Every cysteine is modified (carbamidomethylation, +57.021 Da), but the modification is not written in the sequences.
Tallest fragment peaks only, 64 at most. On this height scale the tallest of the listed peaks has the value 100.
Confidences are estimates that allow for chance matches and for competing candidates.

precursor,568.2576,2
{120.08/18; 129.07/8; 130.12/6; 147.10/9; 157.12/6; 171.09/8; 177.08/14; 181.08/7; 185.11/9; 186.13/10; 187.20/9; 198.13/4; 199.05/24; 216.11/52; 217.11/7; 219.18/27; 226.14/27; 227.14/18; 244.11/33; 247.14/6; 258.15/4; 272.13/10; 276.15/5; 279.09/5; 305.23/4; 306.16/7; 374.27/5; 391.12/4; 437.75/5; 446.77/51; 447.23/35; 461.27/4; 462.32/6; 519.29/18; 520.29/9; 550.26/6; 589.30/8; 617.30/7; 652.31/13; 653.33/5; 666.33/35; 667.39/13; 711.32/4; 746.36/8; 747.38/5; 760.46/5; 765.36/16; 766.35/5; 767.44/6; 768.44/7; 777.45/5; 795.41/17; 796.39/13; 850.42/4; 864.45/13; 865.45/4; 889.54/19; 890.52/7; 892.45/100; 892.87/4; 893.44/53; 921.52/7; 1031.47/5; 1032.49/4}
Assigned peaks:
y1 +K	147.10
y2 +E	276.15
y3 +W	462.32
y4 +G	519.29
y5 +F	666.33
y6 +E	795.41
y7 +P	892.45
y7++	446.77
b2 +NE	244.11
b5 +PEF	617.30
y1-H2O	129.07
y2-H2O	258.15
y6-H2O	777.45
b2-H2O	226.14
a2	216.11
a5	589.30
imm(F)	120.08
y5 M+1	667.39
Rank 1: NEPEFGWEK
Estimated confidence: firm, 99%
Alternative assignments: none in contention
Modifications: none; Elemental formula: C52H70N12O17; Precursor error: +2.2 ppm; Cleavages seen: 7 of 8; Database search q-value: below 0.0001; Protein: Methionine adenosyltransferase (Nmar_0085, A9A124); Taxon: Nitrosopumilus maritimus; Residues whose order the peaks leave open: N1-E2

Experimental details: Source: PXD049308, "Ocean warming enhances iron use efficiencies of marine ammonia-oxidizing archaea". Organism of origin: Nitrosopumilus maritimus SCM1. Experimental condition: strain: SCM1; material: whole cells; medium: trace metal clean medium with 1 mM ammonia. Digestion: trypsin. Note that the instrument was Orbitrap Fusion. Fragments were measured at unit resolution, so match them within 0.5 m/z.